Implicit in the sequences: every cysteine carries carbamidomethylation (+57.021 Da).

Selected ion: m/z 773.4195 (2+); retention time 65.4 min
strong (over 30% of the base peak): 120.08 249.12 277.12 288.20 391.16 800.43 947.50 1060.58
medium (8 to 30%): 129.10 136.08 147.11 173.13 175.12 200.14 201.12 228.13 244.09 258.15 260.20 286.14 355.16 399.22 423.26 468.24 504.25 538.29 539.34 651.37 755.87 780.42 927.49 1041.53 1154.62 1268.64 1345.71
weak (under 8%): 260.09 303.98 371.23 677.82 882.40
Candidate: AVDLLSAQEPVTFR
Certainty: 60%
Could also be: AVDLSLAQEPVTFR - 30%
Interpreted peaks, taking the likeliest candidate:
- immonium F, 120.08
- y1, 175.12
- a3, 258.15
- b3, 286.14
- internal-QEP, 355.16
- a4, 371.23
- b4, 399.22
- b8-H2O, 780.42
- b9, 927.49
- y8, 947.50

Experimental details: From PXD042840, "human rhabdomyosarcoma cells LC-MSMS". The sample was taken from Homo sapiens. Conditions of this sample: strain: RD cell line; EV-A71 strain H; material: cells; medium: DMEM with 2% FBS; treatment: EV-A71 infection + vehicle (PBS); dose: MOI 0.01; time: 24 h. The proteins underwent trypsin digestion. Fragmentation: HCD; instrument: Q Exactive HF.